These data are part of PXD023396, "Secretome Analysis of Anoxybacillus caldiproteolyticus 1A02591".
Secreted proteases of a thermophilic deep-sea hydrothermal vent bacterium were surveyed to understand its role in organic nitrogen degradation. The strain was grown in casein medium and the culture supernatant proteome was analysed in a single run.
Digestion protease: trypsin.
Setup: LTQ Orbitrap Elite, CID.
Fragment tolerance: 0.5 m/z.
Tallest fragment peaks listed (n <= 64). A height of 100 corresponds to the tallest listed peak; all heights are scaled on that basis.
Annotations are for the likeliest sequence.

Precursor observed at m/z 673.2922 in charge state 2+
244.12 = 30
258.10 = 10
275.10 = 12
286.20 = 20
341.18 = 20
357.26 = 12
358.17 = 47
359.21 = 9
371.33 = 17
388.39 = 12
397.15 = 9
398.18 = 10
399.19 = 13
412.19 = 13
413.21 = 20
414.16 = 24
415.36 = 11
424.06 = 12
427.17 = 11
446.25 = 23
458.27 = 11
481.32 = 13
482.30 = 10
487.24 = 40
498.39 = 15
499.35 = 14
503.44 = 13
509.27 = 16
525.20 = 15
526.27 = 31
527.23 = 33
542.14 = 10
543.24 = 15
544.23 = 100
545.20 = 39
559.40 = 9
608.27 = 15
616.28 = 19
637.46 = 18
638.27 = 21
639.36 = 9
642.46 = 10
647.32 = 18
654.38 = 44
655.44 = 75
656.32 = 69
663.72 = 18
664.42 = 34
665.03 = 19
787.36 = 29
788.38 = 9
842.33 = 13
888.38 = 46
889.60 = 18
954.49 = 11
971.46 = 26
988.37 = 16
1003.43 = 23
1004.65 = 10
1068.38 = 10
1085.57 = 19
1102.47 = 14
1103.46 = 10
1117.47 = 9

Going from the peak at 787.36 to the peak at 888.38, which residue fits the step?
Delta = 101.02; match: threonine (T) (residue mass 101.05).

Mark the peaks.
m/z 244.12: y2 +PK
m/z 358.17: y3 +N
m/z 487.24: y4 +E
m/z 787.36: y6 +NW
m/z 888.38: y7 +T
m/z 1003.43: y8 +D
m/z 1117.47: y9 +N
m/z 559.40: y9²⁺
m/z 616.28: y10²⁺ +N
m/z 458.27: b5
m/z 988.37: b9
m/z 1102.47: b10 +N
m/z 341.18: y3-NH3
m/z 542.14: b6-NH3
m/z 842.33: b8-NH3
m/z 664.42: parent-H2O²⁺
m/z 359.21: y3 iso1
m/z 788.38: y6 iso1
m/z 1103.46: b10 iso1

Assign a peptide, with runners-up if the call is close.
- GGNNDTNWENPK [0.99]

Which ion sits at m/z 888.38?
m/z 888.38: y7, the last 7 residues (TNWENPK), charge 1+.